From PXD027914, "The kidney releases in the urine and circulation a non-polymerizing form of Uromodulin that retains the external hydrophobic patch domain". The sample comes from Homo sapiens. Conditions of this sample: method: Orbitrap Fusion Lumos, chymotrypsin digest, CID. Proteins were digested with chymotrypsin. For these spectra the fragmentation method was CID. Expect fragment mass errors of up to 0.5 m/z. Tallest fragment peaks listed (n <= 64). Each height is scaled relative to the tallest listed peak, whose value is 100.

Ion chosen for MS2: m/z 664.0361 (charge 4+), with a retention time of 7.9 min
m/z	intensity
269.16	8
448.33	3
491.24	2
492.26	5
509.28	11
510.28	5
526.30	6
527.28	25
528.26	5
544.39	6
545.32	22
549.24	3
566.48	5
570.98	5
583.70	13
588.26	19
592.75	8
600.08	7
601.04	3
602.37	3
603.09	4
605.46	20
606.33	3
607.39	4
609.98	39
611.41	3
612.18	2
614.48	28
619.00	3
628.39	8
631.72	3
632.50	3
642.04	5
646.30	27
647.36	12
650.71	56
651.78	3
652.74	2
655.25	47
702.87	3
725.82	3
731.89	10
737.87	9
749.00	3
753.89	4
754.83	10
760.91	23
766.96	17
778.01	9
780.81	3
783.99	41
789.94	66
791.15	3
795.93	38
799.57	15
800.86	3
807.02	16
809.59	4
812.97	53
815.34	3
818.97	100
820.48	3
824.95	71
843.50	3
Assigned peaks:
269.16: y2 +SY
650.71: y13 2+
799.57: y24 3+
583.70: b16 3+
737.87: b22 3+
766.96: b23 3+ +S
795.93: b24 3+ +S
824.95: b25 3+ +S
Matches: {"EQHGSRSGQSSRGEQHGSSSGSSSSY": 0.99}
Mods: none; Formula: C101H157N39O46; Mass error: +0.3 ppm; Matched intensity: 24%; Backbone bonds with an ion: 7 of 25; Precursor neutral mass: 2652.115 Da